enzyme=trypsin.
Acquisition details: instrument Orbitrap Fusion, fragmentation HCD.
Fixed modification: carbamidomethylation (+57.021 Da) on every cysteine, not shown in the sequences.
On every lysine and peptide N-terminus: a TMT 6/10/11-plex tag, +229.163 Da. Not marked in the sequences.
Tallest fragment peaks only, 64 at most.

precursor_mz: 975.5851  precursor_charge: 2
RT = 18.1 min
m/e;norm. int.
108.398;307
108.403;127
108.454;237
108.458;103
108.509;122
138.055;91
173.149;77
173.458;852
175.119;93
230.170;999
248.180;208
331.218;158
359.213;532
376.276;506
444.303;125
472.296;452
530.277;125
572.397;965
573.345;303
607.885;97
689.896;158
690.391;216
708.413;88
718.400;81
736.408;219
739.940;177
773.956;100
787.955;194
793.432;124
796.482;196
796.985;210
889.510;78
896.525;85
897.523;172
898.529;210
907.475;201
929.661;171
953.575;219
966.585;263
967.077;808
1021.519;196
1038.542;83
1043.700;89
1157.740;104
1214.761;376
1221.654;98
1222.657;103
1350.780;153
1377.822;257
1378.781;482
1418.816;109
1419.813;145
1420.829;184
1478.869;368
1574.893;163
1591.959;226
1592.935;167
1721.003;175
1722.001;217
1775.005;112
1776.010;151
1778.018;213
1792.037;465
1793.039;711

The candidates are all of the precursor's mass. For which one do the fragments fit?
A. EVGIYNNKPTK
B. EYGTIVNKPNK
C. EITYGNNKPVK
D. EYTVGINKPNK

Which one? C, EITYGNNKPVK.

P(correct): 0.99
What each peak is: 376.28 [y1], 572.40 [y3], 929.66 [y4], 1043.70 [y5], 1157.74 [y6], 1214.76 [y7], 607.89 [y7²⁺], 1377.82 [y8], 1478.87 [y9], 739.94 [y9²⁺], 1591.96 [y10], 796.48 [y10²⁺], 359.21 [b1], 472.30 [b2], 573.35 [b3], 736.41 [b4], 793.43 [b5], 907.48 [b6], 1021.52 [b7], 1378.78 [b8], 689.90 [b8²⁺], 1574.89 [b10], 787.96 [b10²⁺], 718.40 [b4-H2O], 331.22 [a1], 444.30 [a2], 708.41 [a4], 1350.78 [a8], 966.59 [parent-H2O²⁺], 967.08 [parent-NH3²⁺], 230.17 [intact tag], 690.39 [b8²⁺ 13C], 796.99 [y10²⁺ 13C]